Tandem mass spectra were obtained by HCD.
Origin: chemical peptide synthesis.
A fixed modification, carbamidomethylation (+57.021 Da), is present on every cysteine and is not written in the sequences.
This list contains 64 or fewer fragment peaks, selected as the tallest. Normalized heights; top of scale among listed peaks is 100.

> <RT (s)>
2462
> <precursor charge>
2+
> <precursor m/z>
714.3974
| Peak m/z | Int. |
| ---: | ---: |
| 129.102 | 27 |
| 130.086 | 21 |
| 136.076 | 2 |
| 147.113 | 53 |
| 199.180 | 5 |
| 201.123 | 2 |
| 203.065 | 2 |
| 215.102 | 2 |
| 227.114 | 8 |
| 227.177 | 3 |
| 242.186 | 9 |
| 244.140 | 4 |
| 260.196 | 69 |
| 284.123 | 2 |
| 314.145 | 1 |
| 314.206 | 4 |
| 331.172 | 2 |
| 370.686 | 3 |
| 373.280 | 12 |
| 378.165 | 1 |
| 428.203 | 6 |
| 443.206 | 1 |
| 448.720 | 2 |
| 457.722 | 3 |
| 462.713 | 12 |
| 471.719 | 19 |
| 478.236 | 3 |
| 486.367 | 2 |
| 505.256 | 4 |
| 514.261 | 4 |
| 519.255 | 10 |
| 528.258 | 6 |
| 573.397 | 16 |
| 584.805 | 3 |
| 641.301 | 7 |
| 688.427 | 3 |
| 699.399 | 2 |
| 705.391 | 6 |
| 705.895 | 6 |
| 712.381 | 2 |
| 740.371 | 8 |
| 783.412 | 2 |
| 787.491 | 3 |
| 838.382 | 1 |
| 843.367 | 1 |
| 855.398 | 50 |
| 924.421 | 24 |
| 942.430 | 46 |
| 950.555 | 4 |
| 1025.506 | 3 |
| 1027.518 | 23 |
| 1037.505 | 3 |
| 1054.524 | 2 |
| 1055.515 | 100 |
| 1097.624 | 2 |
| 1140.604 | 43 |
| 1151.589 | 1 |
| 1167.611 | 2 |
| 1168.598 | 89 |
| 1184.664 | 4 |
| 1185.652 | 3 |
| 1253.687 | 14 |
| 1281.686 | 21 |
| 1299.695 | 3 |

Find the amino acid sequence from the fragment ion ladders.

The neutral mass calculated from the precursor m/z 714.3974 and charge 2+ is 1426.780 Da.

y series (read from the C-terminus; start 19.018, water plus a proton):
y1 147.113: +128.095 = K
y2 260.196: +113.083 = L/I
y3 373.280: +113.084 = L/I
y4 486.367: +113.087 = L/I
y5 573.397: +87.030 = S
y6 688.427: +115.030 = D
y7 787.491: +99.064 = V
y8 950.555: +163.064 = Y
y9 1097.624: +147.069 = F
y10 1184.664: +87.040 = S
Subtract the last y ion from the whole peptide (MH+): 243.12 = a gap (could be D + K, or R + S, in either order)

Series: b; read from: N-terminus; start: a proton (1.007):
b2 244.140: +243.133 = a gap (could be D + K, or R + S, in either order)
b3 331.172: +87.032 = S
b4 478.236: +147.064 = F
b5 641.301: +163.065 = Y
b6 740.371: +99.070 = V
b7 855.398: +115.027 = D
b8 942.430: +87.032 = S
b9 1055.515: +113.085 = L/I
b10 1168.598: +113.083 = L/I
b11 1281.686: +113.088 = L/I
From the final b ion to the full peptide (MH+, water subtracted): 128.09 = K

Sequence with mass gaps: [gap 243.133]SFYVDSLLLK. L is written for L/I.

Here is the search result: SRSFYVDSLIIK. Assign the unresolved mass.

- SR: calculated 243.133, observed 243.133
The peptide's calculated mass is 1426.782 Da.

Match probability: 0.99
Ions assigned: y_1-18 129.102, y_1-17 130.086, imm Y 136.076, y_1 147.113, LI-28 internal 199.180, SL internal 201.123, DS internal 203.065, VD internal 215.102, b_2-17 227.114, LI internal 227.177, y_2-18 242.186, b_2 244.140, y_2 260.196, b_3-17 314.145, SLI internal 314.206, b_3 331.172, b_6(2+) 370.686, y_3 373.280, YVD internal 378.165, b_7(2+) 428.203, b_8-18(2+) 462.713, b_8(2+) 471.719, b_4 478.236, y_4 486.367, b_9-18(2+) 519.255, b_9(2+) 528.258, y_5 573.397, b_10(2+) 584.805, b_5 641.301, y_6 688.427, p-18(2+) 705.391, p-18(2+)+i 705.895, a_6 712.381, b_6 740.371, y_7 787.491, b_7 855.398, b_8-18 924.421, b_8 942.430, y_8 950.555, a_9 1027.518, b_9-18 1037.505, b_9 1055.515, y_9 1097.624, a_10 1140.604, b_10 1168.598, y_10 1184.664, a_11 1253.687, b_11 1281.686